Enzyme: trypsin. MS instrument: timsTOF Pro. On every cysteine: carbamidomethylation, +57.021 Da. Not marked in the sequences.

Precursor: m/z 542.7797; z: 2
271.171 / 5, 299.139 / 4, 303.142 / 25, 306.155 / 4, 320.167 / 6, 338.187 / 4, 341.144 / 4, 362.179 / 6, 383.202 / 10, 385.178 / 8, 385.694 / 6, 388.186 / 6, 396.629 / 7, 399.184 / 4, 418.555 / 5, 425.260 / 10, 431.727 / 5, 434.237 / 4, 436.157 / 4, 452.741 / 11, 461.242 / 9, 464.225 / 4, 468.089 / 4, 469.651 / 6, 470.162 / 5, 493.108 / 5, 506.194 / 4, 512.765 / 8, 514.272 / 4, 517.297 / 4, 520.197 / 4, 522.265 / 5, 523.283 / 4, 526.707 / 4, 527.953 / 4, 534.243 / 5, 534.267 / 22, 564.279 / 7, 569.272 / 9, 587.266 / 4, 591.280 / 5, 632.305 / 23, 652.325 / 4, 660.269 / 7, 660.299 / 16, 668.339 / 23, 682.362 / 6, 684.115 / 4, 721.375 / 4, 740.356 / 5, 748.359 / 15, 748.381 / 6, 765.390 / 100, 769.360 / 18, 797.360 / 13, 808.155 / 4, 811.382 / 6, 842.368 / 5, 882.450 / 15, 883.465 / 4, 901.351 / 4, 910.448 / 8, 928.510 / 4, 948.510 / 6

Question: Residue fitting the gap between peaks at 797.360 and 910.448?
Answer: That is a gap of 113.088, so it matches leucine or isoleucine (L/I) (residue mass 113.084).

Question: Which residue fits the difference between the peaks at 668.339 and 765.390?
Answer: Observed difference: 97.051. Matching residue: proline (P). Residue mass: 97.053.

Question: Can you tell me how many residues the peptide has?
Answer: Its length is 8 residues.

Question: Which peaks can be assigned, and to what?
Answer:
425.260  y_3
668.339  y_5
765.390  y_6
383.202  y_6^2
320.167  b_2
660.299  b_5
797.360  b_6
399.184  b_6^2
910.448  b_7
271.171  y_2-NH3
748.359  y_6-NH3
452.741  y_7-NH3^2
303.142  b_2-NH3
632.305  a_5
769.360  a_6
882.450  a_7
534.267  p-NH3^2
341.144  PNE internal
591.280  PNEHL internal

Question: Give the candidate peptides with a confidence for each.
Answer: YRPNEHLR
Reliability: fairly high
Alternatives: none